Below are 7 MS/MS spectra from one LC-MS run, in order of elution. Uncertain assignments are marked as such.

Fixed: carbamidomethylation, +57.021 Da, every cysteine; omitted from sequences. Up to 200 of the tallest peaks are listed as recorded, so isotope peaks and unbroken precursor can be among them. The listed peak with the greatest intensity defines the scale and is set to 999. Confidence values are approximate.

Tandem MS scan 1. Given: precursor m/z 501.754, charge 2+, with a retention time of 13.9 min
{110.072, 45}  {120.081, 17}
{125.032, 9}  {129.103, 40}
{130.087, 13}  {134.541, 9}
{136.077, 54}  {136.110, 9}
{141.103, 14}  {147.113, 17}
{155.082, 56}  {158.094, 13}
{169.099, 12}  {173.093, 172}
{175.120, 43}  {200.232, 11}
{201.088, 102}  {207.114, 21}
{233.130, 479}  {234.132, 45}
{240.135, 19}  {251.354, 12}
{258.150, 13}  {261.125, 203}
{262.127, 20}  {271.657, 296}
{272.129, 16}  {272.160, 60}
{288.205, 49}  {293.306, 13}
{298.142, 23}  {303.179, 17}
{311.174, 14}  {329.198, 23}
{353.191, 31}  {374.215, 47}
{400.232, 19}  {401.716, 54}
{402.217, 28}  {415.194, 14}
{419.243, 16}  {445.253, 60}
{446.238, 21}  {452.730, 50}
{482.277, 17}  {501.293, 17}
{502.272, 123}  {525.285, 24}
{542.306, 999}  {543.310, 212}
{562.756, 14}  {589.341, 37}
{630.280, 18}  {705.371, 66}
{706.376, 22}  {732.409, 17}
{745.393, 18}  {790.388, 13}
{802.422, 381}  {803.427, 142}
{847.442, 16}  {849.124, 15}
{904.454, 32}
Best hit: AEPYPAAAGR [high, 99%]
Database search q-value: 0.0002
Interpreted peaks:
175.12 y1
303.18 y3
374.22 y4
445.25 y5
542.31 y6
271.66 y6++
705.37 y7
353.19 y7++
802.42 y8
401.72 y8++
201.09 b2
298.14 b3
158.09 y1-NH3
525.29 y6-NH3
173.09 a2
141.10 internal-PA-CO
169.10 internal-PA
233.13 internal-PY-CO
240.14 internal-PAA
261.13 internal-PY
311.17 internal-PAAA
136.08 Imm-Y
234.13 internal-PY-CO isotope
262.13 internal-PY isotope
272.16 y6++ isotope
402.22 y8++ isotope
543.31 y6 isotope
706.38 y7 isotope
803.43 y8 isotope

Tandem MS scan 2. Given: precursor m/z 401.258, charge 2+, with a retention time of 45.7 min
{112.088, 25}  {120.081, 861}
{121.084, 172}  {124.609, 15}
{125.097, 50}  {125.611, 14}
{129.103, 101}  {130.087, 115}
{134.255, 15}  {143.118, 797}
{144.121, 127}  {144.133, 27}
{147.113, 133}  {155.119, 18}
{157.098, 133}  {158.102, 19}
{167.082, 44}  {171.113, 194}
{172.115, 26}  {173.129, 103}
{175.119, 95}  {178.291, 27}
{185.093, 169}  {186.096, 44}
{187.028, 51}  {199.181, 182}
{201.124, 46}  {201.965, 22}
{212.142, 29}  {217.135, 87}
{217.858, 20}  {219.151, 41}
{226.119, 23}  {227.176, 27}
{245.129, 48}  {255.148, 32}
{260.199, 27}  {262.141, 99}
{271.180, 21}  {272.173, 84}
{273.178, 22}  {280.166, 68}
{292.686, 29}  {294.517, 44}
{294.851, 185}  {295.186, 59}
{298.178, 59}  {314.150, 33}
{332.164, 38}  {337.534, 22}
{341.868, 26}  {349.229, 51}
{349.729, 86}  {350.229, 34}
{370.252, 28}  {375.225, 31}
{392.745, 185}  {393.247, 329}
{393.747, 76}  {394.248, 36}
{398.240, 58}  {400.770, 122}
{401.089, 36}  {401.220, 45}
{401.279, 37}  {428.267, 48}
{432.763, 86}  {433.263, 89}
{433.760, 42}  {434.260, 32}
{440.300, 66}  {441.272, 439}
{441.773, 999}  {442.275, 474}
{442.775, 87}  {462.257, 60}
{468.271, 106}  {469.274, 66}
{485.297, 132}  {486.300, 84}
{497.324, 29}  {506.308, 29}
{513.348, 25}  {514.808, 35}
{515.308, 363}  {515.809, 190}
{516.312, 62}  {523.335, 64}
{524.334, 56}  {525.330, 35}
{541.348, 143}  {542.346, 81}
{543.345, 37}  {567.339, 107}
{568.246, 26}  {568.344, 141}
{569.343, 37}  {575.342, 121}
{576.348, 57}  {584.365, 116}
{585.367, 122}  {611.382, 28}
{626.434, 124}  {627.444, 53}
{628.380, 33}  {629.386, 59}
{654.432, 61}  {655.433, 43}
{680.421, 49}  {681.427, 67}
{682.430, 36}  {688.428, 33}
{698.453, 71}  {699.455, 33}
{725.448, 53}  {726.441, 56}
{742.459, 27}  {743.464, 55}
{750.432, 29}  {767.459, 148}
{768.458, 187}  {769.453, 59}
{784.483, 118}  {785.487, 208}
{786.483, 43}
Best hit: LILSLDK [fairly high, 90%]
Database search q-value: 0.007
Interpreted peaks:
147.11 y1
262.14 y2
375.23 y3
462.26 y4
575.34 y5
688.43 y6
227.18 b2
129.10 y1-H2O
130.09 y1-NH3
199.18 a2
392.75 parent-NH3++
576.35 y5 isotope

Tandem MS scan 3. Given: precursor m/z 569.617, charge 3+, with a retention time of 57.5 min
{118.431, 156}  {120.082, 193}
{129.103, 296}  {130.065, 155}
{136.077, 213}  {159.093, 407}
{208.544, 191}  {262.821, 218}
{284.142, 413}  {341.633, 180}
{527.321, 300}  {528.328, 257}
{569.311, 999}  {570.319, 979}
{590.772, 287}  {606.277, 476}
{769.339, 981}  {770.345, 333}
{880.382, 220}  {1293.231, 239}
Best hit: DKLGIPWQYSENEK [low, 60%]; alternatively anything else [low, 40%]
Interpreted peaks:
606.28 y5
769.34 y6
590.77 y9++
527.32 b5
129.10 y1-H2O
880.38 y7-NH3
136.08 Imm-Y
159.09 Imm-W
770.35 y6 isotope

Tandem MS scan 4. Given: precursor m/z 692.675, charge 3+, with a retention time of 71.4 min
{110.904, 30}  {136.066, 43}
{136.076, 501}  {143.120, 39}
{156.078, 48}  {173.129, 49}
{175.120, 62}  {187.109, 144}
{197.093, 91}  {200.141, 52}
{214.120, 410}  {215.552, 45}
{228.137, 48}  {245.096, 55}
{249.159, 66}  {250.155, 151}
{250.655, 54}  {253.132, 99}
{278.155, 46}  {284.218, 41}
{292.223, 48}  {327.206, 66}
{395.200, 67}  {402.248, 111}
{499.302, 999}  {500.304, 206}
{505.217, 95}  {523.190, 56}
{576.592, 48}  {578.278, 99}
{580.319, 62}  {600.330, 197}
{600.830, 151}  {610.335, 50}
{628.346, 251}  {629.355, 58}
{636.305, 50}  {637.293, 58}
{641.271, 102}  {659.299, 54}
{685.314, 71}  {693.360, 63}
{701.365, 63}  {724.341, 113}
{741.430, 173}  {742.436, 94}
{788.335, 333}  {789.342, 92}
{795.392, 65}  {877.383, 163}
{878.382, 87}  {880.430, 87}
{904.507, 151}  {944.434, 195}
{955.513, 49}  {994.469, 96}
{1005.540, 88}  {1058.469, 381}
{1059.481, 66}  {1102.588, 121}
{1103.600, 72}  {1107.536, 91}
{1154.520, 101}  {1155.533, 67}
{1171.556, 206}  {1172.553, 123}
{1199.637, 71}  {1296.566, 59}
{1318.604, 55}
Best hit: DVGPTPM(ox)YPPTYLEPGIGR [fairly high, 90%]
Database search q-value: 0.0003
Interpreted peaks:
175.12 y1
402.25 y4
499.30 y5
250.16 y5++
628.35 y6
741.43 y7
1005.54 y9
1102.59 y10
1199.64 y11
600.33 y11++
877.38 b8
610.34 y6-H2O
795.39 y14-NH3++
197.09 b2-H2O
1154.52 b11-H2O
187.11 a2
228.14 internal-GIG
245.10 internal-PM(ox)
505.22 internal-PM(ox)YP
136.08 Imm-Y
250.66 y5++ isotope
500.30 y5 isotope
600.83 y11++ isotope
629.36 y6 isotope
742.44 y7 isotope
878.38 b8 isotope
1103.60 y10 isotope
1155.53 b11-H2O isotope

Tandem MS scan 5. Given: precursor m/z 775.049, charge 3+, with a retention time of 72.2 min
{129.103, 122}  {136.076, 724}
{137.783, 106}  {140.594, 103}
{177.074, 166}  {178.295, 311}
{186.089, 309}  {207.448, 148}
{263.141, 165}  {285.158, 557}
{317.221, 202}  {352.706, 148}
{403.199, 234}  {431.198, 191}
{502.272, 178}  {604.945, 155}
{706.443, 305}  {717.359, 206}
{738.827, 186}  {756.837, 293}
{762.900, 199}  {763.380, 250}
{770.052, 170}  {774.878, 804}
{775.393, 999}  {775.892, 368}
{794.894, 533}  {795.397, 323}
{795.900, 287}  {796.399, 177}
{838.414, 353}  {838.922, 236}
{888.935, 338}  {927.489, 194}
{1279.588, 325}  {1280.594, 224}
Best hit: QGVYVTSPLVNNFTM(ox)HSDLGK [fairly high, 90%]
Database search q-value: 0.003
Interpreted peaks:
317.22 y3
1279.59 y11
794.89 y14++
838.41 y15++
888.94 y16++
186.09 b2
285.16 b3
129.10 y1-H2O
762.90 y14-CH4SO++
431.20 b4-NH3
717.36 b7-H2O
263.14 internal-VY
136.08 Imm-Y
795.40 y14++ isotope
795.90 y14++ 2nd isotope
796.40 y14++ 3rd isotope
838.92 y15++ isotope
1280.59 y11 isotope

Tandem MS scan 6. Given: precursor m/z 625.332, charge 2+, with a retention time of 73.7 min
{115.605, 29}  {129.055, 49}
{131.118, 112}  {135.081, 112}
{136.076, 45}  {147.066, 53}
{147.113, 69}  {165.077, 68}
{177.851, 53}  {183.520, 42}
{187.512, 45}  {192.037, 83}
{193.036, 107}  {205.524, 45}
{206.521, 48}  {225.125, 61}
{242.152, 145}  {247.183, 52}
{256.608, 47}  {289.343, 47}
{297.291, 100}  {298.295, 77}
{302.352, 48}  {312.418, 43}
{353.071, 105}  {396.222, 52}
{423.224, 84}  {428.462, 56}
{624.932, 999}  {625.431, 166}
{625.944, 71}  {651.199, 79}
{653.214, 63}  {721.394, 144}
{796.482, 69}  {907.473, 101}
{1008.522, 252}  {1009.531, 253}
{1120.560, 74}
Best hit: LQTWGQIFEK [high, 99%]
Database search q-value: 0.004
Interpreted peaks:
147.11 y1
423.22 y3
721.39 y6
907.47 y7
1008.52 y8
242.15 b2
225.13 b2-NH3
1009.53 y8 isotope

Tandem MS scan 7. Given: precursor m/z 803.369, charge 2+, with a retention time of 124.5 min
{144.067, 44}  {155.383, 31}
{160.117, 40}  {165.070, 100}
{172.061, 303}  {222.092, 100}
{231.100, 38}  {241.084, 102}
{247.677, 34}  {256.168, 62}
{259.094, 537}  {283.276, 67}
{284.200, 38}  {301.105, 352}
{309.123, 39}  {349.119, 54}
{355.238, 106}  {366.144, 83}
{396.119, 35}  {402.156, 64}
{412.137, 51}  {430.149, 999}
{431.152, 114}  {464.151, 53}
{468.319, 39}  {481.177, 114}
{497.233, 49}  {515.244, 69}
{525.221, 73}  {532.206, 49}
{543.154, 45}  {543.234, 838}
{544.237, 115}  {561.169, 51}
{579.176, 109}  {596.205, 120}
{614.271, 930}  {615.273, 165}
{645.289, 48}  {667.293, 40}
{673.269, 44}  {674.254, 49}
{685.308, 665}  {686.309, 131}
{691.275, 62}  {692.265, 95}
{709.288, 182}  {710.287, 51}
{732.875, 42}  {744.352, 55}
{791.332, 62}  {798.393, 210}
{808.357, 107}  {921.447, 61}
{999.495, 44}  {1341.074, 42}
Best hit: CAEVGPALCRGMER [low, 60%]; alternatively anything else [low, 40%]
Interpreted peaks:
808.36 y6
921.45 y7
614.27 b6
685.31 b7
798.39 b8
791.33 y6-NH3
667.29 b7-H2O
615.27 b6 isotope
686.31 b7 isotope

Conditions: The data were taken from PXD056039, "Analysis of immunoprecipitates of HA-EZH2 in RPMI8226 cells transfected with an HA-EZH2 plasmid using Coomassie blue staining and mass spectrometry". Sample: Homo sapiens. Recorded for this sample: strain: RPMI8226; material: myeloma cell line immunoprecipitate; genotype: transfected with HA-EZH2 plasmid; treatment: anti-HA immunoprecipitation (bait HA-EZH2); extract: anti-HA immunoprecipitate, SDS-PAGE gel band, trypsin digest. The digesting enzyme was trypsin. MS instrument: LTQ Orbitrap | fragmentation: HCD.